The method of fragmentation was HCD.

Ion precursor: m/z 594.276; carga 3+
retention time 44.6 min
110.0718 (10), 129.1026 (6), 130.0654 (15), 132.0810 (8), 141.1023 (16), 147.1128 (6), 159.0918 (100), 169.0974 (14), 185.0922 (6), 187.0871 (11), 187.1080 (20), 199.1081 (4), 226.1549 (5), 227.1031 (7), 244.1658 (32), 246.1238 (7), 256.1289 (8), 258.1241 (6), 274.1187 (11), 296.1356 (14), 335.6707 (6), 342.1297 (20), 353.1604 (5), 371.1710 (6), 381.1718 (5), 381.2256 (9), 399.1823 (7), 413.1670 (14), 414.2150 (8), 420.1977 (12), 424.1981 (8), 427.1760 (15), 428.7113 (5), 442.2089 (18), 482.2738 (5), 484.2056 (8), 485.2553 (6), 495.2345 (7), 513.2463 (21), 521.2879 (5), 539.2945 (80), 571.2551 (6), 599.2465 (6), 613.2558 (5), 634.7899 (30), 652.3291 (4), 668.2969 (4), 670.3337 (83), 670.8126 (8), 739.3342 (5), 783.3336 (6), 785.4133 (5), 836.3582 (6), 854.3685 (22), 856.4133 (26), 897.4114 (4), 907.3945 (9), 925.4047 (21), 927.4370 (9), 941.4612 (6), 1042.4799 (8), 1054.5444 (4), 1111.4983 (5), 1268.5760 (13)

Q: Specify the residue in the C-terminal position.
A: Lysine (K)

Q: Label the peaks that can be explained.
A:
147.1128	y1 +K
244.1658	y2 +P
381.2256	y3 +H
482.2738	y4 +T
539.2945	y5 +G
670.3337	y6 +M
335.6707	y6^2+
856.4133	y7 +W
428.7113	y7^2+
1042.4799	y9 +DA
1268.5760	y11 +PE
634.7899	y11^2+
169.0974	b2 +AP
256.1289	b3 +S
442.2089	b4 +W
513.2463	b5 +A
739.3342	b7 +PE
854.3685	b8 +D
925.4047	b9 +A
129.1026	y1-H2O
226.1549	y2-H2O
521.2879	y5-H2O
652.3291	y6-H2O
420.1977	y7-NH3^2+
424.1981	b4-H2O
495.2345	b5-H2O
836.3582	b8-H2O
907.3945	b9-H2O
141.1023	a2
414.2150	a4
897.4114	a9
185.0922	int PS
199.1081	int PE-CO
227.1031	int PE
246.1238	int SW-CO
258.1241	int WA
274.1187	int SW
296.1356	int GTH
342.1297	int PED
353.1604	int PSW-H2O
371.1710	int PSW
413.1670	int APED
427.1760	int MGTH
599.2465	int PEDAW
110.0718	immonium H
159.0918	immonium W

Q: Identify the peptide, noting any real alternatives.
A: APSWAPEDAWMGTHPK
Match probability: 0.98

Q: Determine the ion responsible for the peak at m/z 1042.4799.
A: The ion y9 accounts for m/z 1042.4799: the last 9 residues (DAWMGTHPK), charge 1+.

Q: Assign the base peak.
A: That's immonium W at m/z 159.0918, in other words the immonium ion of tryptophan.

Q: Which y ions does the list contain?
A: y1, y2, y3, y4, y5, y6, y7, y9 and y11.

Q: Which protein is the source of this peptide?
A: tRNA-splicing endonuclease subunit Sen15 (TSEN15, Q8WW01), residues 30 to 45.